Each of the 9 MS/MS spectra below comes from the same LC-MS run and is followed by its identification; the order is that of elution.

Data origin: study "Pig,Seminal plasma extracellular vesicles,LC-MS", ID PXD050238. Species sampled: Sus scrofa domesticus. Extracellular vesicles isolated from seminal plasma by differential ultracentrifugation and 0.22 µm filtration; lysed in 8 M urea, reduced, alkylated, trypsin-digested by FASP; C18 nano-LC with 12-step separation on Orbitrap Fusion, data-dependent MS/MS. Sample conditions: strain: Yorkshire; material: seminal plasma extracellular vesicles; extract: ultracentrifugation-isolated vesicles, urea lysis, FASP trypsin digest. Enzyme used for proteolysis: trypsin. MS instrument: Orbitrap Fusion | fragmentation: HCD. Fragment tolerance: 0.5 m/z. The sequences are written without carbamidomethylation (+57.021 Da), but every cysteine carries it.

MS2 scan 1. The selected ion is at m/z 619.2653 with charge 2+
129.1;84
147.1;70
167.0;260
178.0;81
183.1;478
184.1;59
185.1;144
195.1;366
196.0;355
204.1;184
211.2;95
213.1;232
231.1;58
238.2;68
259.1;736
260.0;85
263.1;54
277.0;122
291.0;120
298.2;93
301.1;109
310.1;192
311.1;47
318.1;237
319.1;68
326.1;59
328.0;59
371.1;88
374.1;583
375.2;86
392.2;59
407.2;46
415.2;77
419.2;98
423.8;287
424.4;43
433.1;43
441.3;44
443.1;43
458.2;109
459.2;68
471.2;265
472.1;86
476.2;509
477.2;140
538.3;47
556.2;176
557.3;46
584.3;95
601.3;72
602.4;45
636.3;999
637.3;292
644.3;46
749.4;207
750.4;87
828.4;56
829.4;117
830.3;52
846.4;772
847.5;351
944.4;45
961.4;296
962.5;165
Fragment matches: {"y6": 636.3, "y8": 846.4, "b2-H2O": 259.1, "b3-H2O": 374.1, "y5": 476.2, "y8 iso1": 847.5, "y9": 961.4, "y6 iso1": 637.3, "y8 2+": 423.8, "b4-H2O": 471.2, "y3": 318.1, "y7": 749.4, "y2": 204.1, "y9 iso1": 962.5, "y5 iso1": 477.2, "b2": 277.0, "y8-NH3": 829.4, "y5-H2O": 458.2, "y3-NH3": 301.1, "y4": 419.2, "b5-H2O": 584.3, "y7 iso1": 750.4, "b4-H2O iso1": 472.1, "y1-H2O": 129.1, "y1": 147.1, "b3": 392.2, "y8-H2O": 828.4, "y8-NH3 iso1": 830.3, "y9-NH3": 944.4}
Best candidate: EM(ox)DPICGTNGK [99%]
Error: +3.7 ppm; Cleavages seen: 9 of 10; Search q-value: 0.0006

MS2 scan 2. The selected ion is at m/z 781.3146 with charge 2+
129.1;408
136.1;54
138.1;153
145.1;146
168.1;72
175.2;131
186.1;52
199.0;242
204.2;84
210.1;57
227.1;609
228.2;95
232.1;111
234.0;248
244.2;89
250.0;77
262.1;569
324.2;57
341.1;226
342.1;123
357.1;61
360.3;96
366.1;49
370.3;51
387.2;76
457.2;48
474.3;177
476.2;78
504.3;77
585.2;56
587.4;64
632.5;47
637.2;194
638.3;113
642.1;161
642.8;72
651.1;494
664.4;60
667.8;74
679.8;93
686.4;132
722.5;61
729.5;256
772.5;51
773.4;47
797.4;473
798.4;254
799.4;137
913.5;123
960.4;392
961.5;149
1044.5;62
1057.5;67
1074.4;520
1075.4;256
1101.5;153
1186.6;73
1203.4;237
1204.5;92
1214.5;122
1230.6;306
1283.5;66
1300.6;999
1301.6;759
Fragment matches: {"y10": 1300.6, "y10 iso1": 1301.6, "b2": 262.1, "y8": 1074.4, "y10 2+": 651.1, "y6": 797.4, "y7": 960.4, "y8 iso1": 1075.4, "y6 iso1": 798.4, "a2": 234.0, "y9": 1203.4, "b3-H2O": 341.1, "y5": 637.2, "y4": 474.3, "y7 iso1": 961.5, "y1": 175.2, "y2": 232.1, "y3": 360.3, "y9 iso1": 1204.5, "b2-H2O": 244.2, "y9-NH3": 1186.6, "y8-NH3": 1057.5, "y10-NH3": 1283.5, "b5-NH3": 585.2, "immonium Y": 136.1, "prec-H2O 2+": 772.5, "y4-NH3": 457.2}
Best candidate: TCPENYCYNQGR [99%]
Error: +3.9 ppm; Cleavages seen: 10 of 11; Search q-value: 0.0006

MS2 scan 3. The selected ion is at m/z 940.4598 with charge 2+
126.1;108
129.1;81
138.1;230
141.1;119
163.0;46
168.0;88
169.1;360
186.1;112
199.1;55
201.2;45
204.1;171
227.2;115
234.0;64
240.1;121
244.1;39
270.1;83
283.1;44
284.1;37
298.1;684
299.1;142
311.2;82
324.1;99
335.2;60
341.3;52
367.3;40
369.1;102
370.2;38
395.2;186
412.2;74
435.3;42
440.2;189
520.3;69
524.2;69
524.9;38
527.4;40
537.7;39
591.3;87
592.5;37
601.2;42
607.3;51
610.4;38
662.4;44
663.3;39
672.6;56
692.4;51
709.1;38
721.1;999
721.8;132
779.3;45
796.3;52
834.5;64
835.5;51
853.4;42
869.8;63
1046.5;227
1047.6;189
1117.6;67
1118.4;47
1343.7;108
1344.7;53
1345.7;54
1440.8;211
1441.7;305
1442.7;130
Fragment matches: {"y16 2+": 721.1, "y12 or b11": 1046.5, "y16": 1440.8, "b5": 440.2, "b3": 240.1, "b2-NH3": 126.1, "y15": 1343.7, "y7": 591.3, "b4": 311.2, "y1-H2O": 129.1, "a5": 412.2, "y6": 520.3, "y2": 234.0, "y3": 335.2, "y15 2+": 672.6, "y15 iso1": 1344.7, "y8": 662.4, "a4": 283.1, "y7 iso1": 592.5}
Best candidate: AAPAEPPEAPDATAAGGATSK [99%]
Error: +4.8 ppm; Cleavages seen: 9 of 20; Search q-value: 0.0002

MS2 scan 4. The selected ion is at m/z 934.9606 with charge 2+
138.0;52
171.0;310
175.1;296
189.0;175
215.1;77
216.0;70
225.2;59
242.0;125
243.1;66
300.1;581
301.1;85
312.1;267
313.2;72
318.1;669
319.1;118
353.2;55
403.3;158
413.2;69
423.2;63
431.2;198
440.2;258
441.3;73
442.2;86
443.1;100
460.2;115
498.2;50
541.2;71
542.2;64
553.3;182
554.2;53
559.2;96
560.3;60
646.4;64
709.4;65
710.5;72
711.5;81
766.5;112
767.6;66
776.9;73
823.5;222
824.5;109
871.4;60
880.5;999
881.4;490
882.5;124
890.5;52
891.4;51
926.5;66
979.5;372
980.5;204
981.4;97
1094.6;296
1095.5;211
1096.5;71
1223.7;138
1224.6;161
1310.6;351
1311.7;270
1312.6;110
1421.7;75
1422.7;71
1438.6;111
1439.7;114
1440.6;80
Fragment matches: {"y9": 880.5, "b3": 318.1, "b3-H2O": 300.1, "y9 iso1": 881.4, "y10": 979.5, "y13": 1310.6, "b2-H2O": 171.0, "y1": 175.1, "y11": 1094.6, "y13 iso1": 1311.7, "y2": 312.1, "y3": 440.2, "y8": 823.5, "y11 iso1": 1095.5, "y10 iso1": 980.5, "b4": 431.2, "y4": 553.3, "b2": 189.0, "y12": 1223.7, "y14 iso1": 1439.7, "y7": 766.5, "y14": 1438.6, "y8 iso1": 824.5, "b5": 559.2, "y14-NH3": 1421.7, "y3 iso1": 441.3, "b5-H2O": 541.2, "y14-NH3 iso1": 1422.7, "b4-H2O": 413.2, "y7 iso1": 767.6, "y6": 709.4, "b6": 646.4, "y3-NH3": 423.2, "y4 iso1": 554.2, "b8": 890.5}
Best candidate: STEIQSEDVGGGGVIQHR [99%]
Error: +2.3 ppm; Cleavages seen: 15 of 17; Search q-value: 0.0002

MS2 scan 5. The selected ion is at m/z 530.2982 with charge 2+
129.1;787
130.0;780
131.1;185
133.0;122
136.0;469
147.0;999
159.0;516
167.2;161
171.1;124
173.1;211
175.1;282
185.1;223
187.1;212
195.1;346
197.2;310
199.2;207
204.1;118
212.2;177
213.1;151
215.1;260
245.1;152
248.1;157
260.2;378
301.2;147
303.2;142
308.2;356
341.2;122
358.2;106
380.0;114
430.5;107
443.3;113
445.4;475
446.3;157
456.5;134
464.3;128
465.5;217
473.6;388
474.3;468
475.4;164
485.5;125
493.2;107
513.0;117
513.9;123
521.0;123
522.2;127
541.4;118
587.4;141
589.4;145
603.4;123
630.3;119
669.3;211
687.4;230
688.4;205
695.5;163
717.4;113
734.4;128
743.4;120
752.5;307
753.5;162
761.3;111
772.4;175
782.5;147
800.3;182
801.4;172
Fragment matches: {"y1": 147.0, "y1-H2O": 129.1, "y7 2+": 445.4, "immonium Y": 136.0, "y4": 474.3, "y2": 260.2, "b3": 308.2, "y6": 752.5, "b6": 687.4, "b6-H2O": 669.3, "b7": 800.3, "y4 iso1": 475.4, "y6 iso1": 753.5, "y5": 589.4, "b2": 171.1}
Best candidate: LGHYDTLIK [99%]
Error: +5.5 ppm; Cleavages seen: 7 of 8; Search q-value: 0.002

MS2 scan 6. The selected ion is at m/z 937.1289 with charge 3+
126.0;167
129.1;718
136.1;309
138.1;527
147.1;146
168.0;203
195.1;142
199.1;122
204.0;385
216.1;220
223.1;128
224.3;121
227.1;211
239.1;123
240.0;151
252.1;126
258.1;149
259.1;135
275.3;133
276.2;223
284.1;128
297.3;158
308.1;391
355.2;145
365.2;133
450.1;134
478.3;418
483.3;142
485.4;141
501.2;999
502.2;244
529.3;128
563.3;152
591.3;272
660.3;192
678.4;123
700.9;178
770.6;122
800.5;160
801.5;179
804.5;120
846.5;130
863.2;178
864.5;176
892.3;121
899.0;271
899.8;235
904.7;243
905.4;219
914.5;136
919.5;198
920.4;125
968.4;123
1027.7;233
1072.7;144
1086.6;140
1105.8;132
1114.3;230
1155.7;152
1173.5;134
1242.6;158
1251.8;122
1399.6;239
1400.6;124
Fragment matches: {"y4": 501.2, "y1-H2O": 129.1, "y2 2+": 138.1, "b5": 478.3, "b3": 308.1, "immonium Y": 136.1, "b6": 591.3, "y4 iso1": 502.2, "y13": 1399.6, "b7-H2O": 660.3, "b9": 864.5, "b12": 1242.6, "y2-NH3": 258.1, "y1": 147.1, "y10 or a11": 1086.6, "y8": 914.5, "y11": 1173.5, "b4": 365.2, "b22 2+": 1105.8, "y13 iso1": 1400.6, "b7": 678.4, "b23 3+": 770.6, "y24 2+": 1251.8}
Best candidate: LGHGLLSGEYSKPAPESGDGEQVPEQK [99%]
Error: +2.9 ppm; Cleavages seen: 14 of 26; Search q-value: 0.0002

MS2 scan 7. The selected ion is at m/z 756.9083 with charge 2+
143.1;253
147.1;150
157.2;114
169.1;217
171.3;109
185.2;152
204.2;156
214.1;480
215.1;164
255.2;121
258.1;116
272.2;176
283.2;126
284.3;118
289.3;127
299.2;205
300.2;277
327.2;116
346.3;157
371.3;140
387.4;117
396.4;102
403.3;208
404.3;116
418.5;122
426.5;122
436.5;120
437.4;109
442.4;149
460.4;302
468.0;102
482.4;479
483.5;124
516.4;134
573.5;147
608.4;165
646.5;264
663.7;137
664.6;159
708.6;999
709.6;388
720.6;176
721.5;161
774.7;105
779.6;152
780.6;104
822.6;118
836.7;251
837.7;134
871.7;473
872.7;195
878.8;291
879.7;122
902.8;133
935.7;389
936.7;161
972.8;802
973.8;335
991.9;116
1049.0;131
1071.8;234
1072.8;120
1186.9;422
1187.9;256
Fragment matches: {"y6": 708.6, "y8": 972.8, "b3": 214.1, "y4": 482.4, "y7": 871.7, "y10": 1186.9, "y6 iso1": 709.6, "y8 iso1": 973.8, "y10 iso1": 1187.9, "b2": 143.1, "y9": 1071.8, "y7 iso1": 872.7, "y2": 272.2, "b5": 442.4, "b9": 902.8, "y4 iso1": 483.5, "y9 iso1": 1072.8, "y7 2+": 436.5, "b4": 327.2}
Best candidate: AAALDVTYPEPLPR [99%]
Error: +2.4 ppm; Cleavages seen: 10 of 13; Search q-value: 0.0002

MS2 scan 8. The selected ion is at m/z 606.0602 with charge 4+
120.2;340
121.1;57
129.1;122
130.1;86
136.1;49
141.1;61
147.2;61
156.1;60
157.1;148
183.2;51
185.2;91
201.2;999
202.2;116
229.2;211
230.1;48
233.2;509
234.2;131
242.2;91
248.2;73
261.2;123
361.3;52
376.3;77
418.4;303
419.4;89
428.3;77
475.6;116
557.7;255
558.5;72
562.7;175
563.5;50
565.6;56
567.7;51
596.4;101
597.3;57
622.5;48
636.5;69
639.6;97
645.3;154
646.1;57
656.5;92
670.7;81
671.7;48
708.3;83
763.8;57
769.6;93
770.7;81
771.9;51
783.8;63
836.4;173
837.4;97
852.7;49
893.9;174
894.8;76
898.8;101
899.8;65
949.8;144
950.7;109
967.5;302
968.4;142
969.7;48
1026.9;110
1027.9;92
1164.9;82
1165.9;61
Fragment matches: {"a2": 201.2, "immonium F": 120.2, "y4": 418.4, "b2": 229.2, "y17 2+ or b16 2+": 893.9, "y16 2+": 836.4, "y18 3+": 645.3, "y9": 949.8, "y1-H2O": 129.1, "y9 2+": 475.6, "y9 iso1": 950.7, "y17 3+ or b16 3+": 596.4, "y12 2+": 639.6, "y21 3+": 769.6, "y4 iso1": 419.4, "y13 2+": 708.3, "y11": 1164.9, "b3": 376.3, "y11 iso1": 1165.9, "y1": 147.2, "y5": 565.6, "y14 2+": 771.9, "y8": 852.7}
Best candidate: DIFIFDGAQHISKPSEAFPSSK [99%]
Error: +4.3 ppm; Cleavages seen: 14 of 21; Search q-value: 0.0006

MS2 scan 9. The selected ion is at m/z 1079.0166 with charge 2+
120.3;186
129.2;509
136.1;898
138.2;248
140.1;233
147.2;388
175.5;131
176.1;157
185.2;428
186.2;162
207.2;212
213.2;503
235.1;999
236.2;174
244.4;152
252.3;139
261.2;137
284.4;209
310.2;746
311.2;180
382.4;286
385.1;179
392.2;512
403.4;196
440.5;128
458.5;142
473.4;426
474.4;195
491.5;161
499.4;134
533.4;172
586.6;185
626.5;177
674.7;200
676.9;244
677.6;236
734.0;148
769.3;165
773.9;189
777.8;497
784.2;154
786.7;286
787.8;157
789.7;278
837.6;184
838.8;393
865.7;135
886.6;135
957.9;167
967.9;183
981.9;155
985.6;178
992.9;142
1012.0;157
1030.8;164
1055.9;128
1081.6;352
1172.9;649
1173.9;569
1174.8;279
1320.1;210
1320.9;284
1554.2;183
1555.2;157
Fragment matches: {"immonium Y": 136.1, "y2": 310.2, "y10": 1172.9, "y10 iso1": 1173.9, "y1-H2O": 129.2, "b2": 213.2, "y13 2+": 777.8, "a2": 185.2, "y3": 473.4, "y1": 147.2, "b14 2+": 786.7, "immonium F": 120.3, "y4": 586.6, "b8": 985.6, "y7-NH3": 886.6}
Best candidate: VLFEDPHFPATDDSLYYK [90%]
Error: +3.9 ppm; Cleavages seen: 7 of 17; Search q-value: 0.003